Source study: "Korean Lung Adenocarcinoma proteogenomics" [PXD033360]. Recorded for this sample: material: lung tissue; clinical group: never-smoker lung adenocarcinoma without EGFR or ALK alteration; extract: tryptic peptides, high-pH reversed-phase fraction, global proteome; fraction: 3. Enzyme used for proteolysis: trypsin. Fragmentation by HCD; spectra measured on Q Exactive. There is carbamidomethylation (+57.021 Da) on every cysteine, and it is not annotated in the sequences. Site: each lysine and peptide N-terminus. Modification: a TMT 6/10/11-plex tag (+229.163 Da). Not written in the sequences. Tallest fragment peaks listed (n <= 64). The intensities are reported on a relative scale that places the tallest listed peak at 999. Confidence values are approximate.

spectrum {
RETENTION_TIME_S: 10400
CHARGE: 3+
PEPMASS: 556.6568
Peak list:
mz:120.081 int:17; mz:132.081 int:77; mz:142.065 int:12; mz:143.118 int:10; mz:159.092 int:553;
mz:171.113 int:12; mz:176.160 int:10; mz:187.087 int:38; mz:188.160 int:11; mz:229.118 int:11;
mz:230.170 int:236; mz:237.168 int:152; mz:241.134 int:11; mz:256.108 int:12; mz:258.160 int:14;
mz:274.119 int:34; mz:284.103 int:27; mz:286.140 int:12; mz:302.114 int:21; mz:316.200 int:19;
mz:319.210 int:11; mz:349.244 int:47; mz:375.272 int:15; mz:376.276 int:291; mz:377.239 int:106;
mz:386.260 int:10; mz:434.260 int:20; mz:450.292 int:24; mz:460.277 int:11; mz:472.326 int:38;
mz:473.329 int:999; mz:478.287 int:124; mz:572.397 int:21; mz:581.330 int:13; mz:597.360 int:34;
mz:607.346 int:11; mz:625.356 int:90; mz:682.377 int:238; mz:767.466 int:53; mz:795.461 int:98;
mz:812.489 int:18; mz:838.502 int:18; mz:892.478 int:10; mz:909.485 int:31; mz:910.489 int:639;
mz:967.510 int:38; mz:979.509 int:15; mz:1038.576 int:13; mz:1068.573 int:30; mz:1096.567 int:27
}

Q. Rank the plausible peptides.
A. FTFGLDWVPK
Estimated probability: 99%

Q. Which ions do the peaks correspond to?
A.
y1 376.276
y2 473.329
y2^2 237.168
y3 572.397
b1 377.239
b2 478.287
b3 625.356
b4 682.377
b5 795.461
b6 910.489
b7 1096.567
b2-H2O 460.277
b3-H2O 607.346
b6-H2O 892.478
a1 349.244
a2 450.292
a3 597.360
a5 767.466
a7 1068.573
internal-GL-CO 143.118
internal-GL 171.113
internal-LD 229.118
internal-DW-CO 274.119
internal-GLD 286.140
internal-DW 302.114
imm F 120.081
imm W 159.092
whole tag 230.170

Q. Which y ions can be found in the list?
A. y1, y2 and y3.